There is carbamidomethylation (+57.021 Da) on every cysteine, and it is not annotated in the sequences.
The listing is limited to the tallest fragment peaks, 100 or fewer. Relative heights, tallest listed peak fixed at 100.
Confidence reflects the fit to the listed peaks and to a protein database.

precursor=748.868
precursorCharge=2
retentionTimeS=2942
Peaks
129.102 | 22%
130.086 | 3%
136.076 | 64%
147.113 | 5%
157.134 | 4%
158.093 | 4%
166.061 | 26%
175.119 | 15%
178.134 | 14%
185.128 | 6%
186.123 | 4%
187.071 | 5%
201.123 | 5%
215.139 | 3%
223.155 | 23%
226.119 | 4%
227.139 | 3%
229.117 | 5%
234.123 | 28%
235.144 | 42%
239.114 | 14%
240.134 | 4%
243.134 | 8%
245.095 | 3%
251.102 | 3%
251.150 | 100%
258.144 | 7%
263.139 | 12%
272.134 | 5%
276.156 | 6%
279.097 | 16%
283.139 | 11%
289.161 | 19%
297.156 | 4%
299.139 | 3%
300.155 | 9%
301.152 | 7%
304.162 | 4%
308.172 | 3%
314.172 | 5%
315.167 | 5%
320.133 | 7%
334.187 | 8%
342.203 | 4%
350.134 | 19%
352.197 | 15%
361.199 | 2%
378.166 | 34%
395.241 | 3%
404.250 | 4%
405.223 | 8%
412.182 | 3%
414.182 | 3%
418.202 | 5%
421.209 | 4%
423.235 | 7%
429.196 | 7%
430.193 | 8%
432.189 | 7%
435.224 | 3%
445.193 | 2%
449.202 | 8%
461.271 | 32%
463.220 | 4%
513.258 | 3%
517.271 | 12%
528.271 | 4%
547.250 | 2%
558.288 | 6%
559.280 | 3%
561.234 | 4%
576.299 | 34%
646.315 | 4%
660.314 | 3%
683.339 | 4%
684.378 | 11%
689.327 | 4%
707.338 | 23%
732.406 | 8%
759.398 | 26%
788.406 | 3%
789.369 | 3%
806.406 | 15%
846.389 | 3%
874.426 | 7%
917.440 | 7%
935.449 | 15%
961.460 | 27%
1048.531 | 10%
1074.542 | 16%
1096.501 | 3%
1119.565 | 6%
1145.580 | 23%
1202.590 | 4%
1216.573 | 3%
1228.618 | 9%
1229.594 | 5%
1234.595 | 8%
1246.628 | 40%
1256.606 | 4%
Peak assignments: 136.08 Y immonium, 235.14 a(2), 378.17 b(3), 576.30 y(5), 461.27 y(4), 707.34 y(6), 129.10 y(1)-H2O, 350.13 internal YDA, 935.45 y(8), 806.41 y(7), 263.14 b(2), 1048.53 y(9), 300.16 internal DAL, 1234.60 y(11), 449.20 b(4), 430.19 internal N[Deamidated]GKE, 432.19 internal MN[Deamidated]GK, 301.15 internal N[Deamidated]GK, 917.44 y(8)-H2O, 258.14 y(2)-H2O, 429.20 internal DALE, 1119.57 y(10), 276.16 y(2), 558.29 y(5)-H2O, 147.11 y(1), 315.17 internal GKE, 314.17 internal ALE, 342.20 internal LEV, 404.25 y(3), 297.16 internal GKE-H2O, 463.22 internal YDAL, 421.21 a(4), 689.33 y(6)-H2O, 130.09 y(1)-NH3
Top hit: VYDALEVMN[Deamidated]GKEK
Match confidence: confident, 99%
Molecular formula: C65H105N15O23S; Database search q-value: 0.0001; From protein: ATP synthase subunit beta (atpD, B4F0E7); Protein's organism: Proteus mirabilis; Observed mass: 1495.721 Da

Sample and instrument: Organisms in this study: Candida albicans and Proteus mirabilis HI4320. Sample conditions: strain: HI4320; medium: KBM cell culture medium; treatment: none (unconditioned medium); time: 5 h. Proteolysis: trypsin. The data come from Q Exactive HF.